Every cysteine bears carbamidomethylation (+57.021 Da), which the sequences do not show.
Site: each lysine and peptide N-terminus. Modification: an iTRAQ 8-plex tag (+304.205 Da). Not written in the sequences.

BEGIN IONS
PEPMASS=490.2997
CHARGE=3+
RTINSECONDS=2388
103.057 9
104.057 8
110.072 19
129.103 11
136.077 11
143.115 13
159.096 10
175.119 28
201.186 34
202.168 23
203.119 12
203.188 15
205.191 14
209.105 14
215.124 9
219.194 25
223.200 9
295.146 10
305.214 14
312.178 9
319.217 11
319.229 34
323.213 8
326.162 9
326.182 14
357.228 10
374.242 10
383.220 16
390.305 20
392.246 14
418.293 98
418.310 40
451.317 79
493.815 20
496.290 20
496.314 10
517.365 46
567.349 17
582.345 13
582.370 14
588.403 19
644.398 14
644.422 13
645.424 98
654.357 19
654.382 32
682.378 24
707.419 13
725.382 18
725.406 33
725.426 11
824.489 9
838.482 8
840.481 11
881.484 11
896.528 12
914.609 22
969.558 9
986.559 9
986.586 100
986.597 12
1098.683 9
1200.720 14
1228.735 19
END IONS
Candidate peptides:
1) LGLGNSTAK (confidence 90%)
Error: -6.6 ppm
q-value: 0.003
Protein match: HECT and RLD domain containing E3 ubiquitin protein ligase family member 1 (HERC1, A0ABI7Z9M4)
Residues: 4241-4249
Taxon: Felis catus
Order not fixed by the main ion series: G2-L3, N5-A8
Marked peaks: 305.214 (intact tag); 390.305 (a1); 418.293 (b1); 451.317 (y1); 588.403 (b3); 645.424 (b4); 824.489 (y5); 881.484 (y6)

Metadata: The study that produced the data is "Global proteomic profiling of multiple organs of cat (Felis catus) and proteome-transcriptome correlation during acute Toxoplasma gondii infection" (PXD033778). The material is from Felis catus. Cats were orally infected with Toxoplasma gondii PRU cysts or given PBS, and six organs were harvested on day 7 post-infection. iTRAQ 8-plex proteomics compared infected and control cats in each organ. Sample details: time: 7 days post-infection. Proteolysis was carried out with trypsin. Measurements were performed with TripleTOF 5600 as the instrument.